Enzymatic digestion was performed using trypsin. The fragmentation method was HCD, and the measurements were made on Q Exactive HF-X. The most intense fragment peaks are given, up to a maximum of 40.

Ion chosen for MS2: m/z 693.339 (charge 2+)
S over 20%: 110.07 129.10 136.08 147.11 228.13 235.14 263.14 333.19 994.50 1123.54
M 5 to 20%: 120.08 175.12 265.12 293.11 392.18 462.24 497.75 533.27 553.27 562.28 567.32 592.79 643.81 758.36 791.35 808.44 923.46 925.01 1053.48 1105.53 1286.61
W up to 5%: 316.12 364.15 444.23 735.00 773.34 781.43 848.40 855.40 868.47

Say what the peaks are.
- 120.08: imm F
- 129.10: y1-H2O
- 136.08: imm Y
- 147.11: y1
- 235.14: a2
- 263.14: b2
- 265.12: int YE-CO
- 293.11: int YE
- 316.12: int EAD
- 333.19: y2
- 364.15: int YEA
- 392.18: b3
- 444.23: y3-H2O
- 462.24: y3
- 497.75: y8++
- 533.27: y4
- 553.27: y9-H2O++
- 562.28: y9++
- 643.81: y10++
- 808.44: y6
- 923.46: y7
- 994.50: y8
- 1053.48: b9
- 1105.53: y9-H2O
- 1123.54: y9
- 1286.61: y10

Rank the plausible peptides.
1. VYEADFKAEWK - 0.99

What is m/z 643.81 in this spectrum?
m/z 643.81 is due to y10++, that is, the last 10 residues (YEADFKAEWK), charge 2+.

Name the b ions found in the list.
b2, b3 and b9.

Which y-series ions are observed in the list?
y1, y2, y3, y4, y6, y7, y8, y9 and y10.

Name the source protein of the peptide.
Transcription factor A, mitochondrial (Tfam, P40630), residues 97 to 107.